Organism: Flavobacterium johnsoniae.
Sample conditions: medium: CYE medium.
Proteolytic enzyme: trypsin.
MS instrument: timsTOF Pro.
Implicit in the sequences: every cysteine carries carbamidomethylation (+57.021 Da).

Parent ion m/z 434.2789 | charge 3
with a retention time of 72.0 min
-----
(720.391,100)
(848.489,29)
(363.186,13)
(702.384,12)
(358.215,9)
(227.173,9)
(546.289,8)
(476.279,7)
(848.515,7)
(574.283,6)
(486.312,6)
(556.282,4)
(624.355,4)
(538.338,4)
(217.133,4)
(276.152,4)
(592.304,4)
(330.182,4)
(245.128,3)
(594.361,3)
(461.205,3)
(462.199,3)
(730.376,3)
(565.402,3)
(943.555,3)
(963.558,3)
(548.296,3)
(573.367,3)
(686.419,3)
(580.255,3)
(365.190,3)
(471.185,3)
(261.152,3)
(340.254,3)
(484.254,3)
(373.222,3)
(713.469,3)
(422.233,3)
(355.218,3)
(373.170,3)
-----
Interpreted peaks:
PF-CO internal: 217.133
b2: 227.173
PF internal: 245.128
y2: 276.152
b3: 340.254
y3: 363.186
KPF internal: 373.222
y4: 476.279
PFISE internal: 574.283
y6-H2O: 702.384
y6: 720.391
y7: 848.489
y8-H2O: 943.555
Possible peptides:
#1 LLLLKPFISEK: 99%
Mods: none | Theoretical neutral mass: 1299.8166 Da | Mass error: -1.3 ppm | Share of listed intensity explained: 66% | Bonds covered: 7 of 10 | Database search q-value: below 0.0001